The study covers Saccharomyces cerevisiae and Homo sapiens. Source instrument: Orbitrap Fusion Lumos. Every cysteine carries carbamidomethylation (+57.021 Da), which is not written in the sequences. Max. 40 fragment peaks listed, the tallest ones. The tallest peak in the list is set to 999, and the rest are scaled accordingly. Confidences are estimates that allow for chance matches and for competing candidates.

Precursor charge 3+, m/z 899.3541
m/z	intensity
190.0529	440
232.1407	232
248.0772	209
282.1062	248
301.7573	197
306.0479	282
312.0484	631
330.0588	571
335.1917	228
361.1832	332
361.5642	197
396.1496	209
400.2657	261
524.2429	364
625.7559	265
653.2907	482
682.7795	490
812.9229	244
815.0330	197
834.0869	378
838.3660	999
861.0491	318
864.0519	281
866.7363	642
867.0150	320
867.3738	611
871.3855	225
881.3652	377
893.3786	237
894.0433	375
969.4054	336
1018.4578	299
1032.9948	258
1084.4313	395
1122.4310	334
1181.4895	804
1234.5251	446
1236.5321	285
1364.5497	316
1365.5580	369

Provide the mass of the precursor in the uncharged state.
Take the m/z, subtract 1.00728, multiply what remains by 3, and you get 2695.040 Da.

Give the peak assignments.
232.1407 -> y2+ +GR; 361.1832 -> y3+ +E; 524.2429 -> y4+ +Y; 653.2907 -> y5+ +E; 838.3660 -> y7+ +GQ; 969.4054 -> y8+ +M; 1084.4313 -> y9+ +D; 1181.4895 -> y10+ +P; 1234.5251 -> b11+; 625.7559 -> y11-H3PO4++; 1364.5497 -> y12-H3PO4+; 682.7795 -> y12-H3PO4++; 871.3855 -> b8-CH4SO+; 1365.5580 -> y12-H3PO4+ iso1

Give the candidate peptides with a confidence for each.
KNISM[Oxidation]DDDDALNS[Phospho]PDMGQEYEGR
Estimated confidence: secure, 98%

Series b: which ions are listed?
b11.

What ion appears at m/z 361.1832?
m/z 361.1832 represents y3+, namely the last 3 residues (EGR), charge 1+.

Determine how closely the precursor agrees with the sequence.
A theoretical m/z of 899.3544 puts the error at -0.4 ppm.